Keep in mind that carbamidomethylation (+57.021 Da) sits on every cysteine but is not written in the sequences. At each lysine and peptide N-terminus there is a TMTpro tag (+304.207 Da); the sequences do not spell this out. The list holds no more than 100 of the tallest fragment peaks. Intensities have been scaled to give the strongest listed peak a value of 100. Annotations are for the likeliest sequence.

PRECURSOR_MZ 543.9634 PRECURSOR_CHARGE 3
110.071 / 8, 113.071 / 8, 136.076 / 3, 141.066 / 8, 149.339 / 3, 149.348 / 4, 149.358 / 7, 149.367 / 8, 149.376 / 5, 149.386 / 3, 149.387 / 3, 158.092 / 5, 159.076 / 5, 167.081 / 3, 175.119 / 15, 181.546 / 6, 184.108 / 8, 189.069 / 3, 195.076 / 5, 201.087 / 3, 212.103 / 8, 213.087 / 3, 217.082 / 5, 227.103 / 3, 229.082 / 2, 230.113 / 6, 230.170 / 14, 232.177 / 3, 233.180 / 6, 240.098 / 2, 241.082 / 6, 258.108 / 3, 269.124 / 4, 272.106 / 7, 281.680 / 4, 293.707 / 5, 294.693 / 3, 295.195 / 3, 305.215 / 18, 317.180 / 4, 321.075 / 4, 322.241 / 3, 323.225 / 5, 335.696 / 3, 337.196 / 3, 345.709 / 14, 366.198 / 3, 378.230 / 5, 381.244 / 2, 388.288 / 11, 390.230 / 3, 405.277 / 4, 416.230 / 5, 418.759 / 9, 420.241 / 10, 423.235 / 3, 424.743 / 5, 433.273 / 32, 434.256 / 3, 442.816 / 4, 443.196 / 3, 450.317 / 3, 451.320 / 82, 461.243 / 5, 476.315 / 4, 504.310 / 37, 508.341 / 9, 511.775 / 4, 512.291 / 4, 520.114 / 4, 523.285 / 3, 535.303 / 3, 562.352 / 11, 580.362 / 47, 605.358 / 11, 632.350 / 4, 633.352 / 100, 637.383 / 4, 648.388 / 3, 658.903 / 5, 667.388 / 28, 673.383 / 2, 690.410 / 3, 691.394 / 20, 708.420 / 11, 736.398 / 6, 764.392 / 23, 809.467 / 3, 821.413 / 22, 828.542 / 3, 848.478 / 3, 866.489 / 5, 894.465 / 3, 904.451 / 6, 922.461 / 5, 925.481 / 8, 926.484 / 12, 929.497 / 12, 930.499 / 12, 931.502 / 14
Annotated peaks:
- internal-GT-H2O, 141.066
- internal-GT, 159.076
- internal-MG, 189.069
- internal-AE, 201.087
- internal-TQ-H2O, 212.103
- internal-TQ, 230.113
- internal-QE-H2O, 240.098
- internal-QE, 258.108
- y2-H2O 2+, 281.680
- tag ion, 305.215
- y3-H2O 2+, 345.709
- a1, 405.277
- y5-H2O 2+, 424.743
- b1, 433.273
- y1, 451.320
- a2, 476.315
- b2, 504.310
- y2-H2O, 562.352
- y2, 580.362
- a3, 605.358
- b3, 633.352
- y3-H2O, 690.410
- y3-NH3, 691.394
- y3, 708.420
- a4, 736.398
- b4, 764.392
- y4, 809.467
- b5, 821.413
- y5-H2O, 848.478
- y5, 866.489
- a6, 894.465
- b6-H2O, 904.451
- b6, 922.461
Top candidate: QAEMGTQEK
Conf.: 0.99
Cleavages seen: 8 of 8
Measured neutral mass: 1628.868 Da
Residues the ladder does not order: none

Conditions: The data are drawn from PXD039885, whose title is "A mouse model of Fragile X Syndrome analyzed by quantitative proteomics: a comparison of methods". Sample source (organism): Mus musculus. The sample: material: cerebellum; tmt mix: wild type and Fmr1 knockout. Proteins were cut into peptides with trypsin. Mass spectrometer Orbitrap Eclipse, fragmentation HCD.